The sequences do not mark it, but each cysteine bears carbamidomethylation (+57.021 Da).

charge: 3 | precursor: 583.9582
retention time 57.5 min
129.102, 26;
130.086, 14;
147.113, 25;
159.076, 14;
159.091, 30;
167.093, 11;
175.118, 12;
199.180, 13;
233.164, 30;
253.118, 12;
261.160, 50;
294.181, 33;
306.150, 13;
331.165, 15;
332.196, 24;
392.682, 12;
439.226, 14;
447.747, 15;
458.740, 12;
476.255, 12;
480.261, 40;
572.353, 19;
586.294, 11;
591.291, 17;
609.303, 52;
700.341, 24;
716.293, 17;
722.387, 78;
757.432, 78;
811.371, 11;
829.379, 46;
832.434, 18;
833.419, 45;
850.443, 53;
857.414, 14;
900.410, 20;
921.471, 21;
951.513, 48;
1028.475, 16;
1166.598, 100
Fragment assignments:
y1: 147.11
y2: 294.18
y3: 480.26
y4: 609.30
y5: 722.39
y6: 850.44
y7: 921.47
b4: 439.23
b5: 586.29
b6: 700.34
b7: 829.38
b8: 900.41
b9: 1028.48
y1-H2O: 129.10
y1-NH3: 130.09
y4-H2O: 591.29
y6-H2O: 832.43
y6-NH3: 833.42
b7-H2O: 811.37
immonium W: 159.09
Possible identities: {"LSHTFNEAQIEWFK": "99%"}
Modifications: none
Error: +0.3 ppm
Intensity explained: 53%
Backbone bonds with an ion: 10 of 13
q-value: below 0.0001
Precursor neutral mass: 1748.853 Da
Order not shown by the fragments: L1-T4

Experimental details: The sample comes from Sordaria macrospora. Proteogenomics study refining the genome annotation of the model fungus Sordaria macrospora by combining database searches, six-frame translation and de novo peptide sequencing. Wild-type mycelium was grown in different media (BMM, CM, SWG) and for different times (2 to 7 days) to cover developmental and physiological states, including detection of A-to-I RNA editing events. Conditions of this sample: strain: R19027 (wild type); genotype: wild type; genome: PRJNA391581; material: mycelium; time: 7 days; medium: BMM liquid medium; method: trypsin digestion, pH 8. The digesting enzyme was trypsin.